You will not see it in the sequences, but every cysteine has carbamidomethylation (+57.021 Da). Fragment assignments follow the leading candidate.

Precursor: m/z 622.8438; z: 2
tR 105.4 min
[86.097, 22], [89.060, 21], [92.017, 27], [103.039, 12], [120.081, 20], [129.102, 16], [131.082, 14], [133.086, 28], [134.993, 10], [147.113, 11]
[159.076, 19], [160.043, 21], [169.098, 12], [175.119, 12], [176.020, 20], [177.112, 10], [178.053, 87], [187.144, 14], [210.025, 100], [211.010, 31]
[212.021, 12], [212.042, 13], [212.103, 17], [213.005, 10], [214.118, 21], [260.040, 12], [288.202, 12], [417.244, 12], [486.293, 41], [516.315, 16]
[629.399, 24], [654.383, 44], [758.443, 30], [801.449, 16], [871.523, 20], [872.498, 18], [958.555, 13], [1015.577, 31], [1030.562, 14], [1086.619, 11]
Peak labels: y1 +R 175.119, y2 +L 288.202, y3 +E 417.244, y4 +V 516.315, y5 +L 629.399, y6 +E 758.443, y7 +L 871.523, y8 +S 958.555, y9 +G 1015.577, y10 +A 1086.619, b2 +AS 159.076, b3-H2O 212.103, a2 131.082, immonium L/I 86.097
Likeliest peptide: ASAGSLELVELR
Posterior probability: 99%
Chemical formula: C53H93N15O19 | Explained intensity: 28% | Precursor neutral mass: 1243.673 Da | Residues whose order the peaks leave open: A1-S2

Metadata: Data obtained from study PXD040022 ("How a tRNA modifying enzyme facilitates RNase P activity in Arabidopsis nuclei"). Source organism: Nicotiana benthamiana. Experimental condition: material: leaves; extract: immunoprecipitation. Digestion of the proteins employed trypsin. Acquired on Q Exactive.